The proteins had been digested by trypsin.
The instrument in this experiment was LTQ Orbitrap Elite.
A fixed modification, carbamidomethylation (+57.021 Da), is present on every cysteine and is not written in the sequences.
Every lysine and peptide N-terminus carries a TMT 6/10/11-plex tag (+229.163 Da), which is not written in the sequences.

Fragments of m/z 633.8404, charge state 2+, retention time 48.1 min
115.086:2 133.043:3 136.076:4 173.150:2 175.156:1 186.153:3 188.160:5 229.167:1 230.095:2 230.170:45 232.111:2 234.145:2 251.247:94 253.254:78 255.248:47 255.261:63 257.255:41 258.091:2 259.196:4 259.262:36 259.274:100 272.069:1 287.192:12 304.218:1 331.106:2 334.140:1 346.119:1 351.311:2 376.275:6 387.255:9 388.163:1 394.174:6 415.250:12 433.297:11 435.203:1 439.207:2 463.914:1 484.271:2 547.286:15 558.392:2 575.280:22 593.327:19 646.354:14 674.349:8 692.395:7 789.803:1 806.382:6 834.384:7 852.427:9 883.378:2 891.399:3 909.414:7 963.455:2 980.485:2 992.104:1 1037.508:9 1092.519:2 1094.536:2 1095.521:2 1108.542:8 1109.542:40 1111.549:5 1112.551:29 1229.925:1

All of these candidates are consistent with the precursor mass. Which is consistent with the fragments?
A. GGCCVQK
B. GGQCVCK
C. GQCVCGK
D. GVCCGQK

C. b and y ions that find a matching peak: 4 for A, 4 for B, 12 for C and 4 for D.

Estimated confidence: 99%
Assigned peaks:
  230.170 tag ion
  575.280 b3
  593.327 y3
  547.286 a3
  646.354 a4
  415.250 b2
  287.192 b1
  433.297 y2
  387.255 a2
  852.427 y5
  674.349 b4
  692.395 y4
  834.384 b5
  376.275 y1
  806.382 a5
  259.196 a1
  133.043 immonium C(cam)
  891.399 b6
  980.485 y6
  963.455 y6-NH3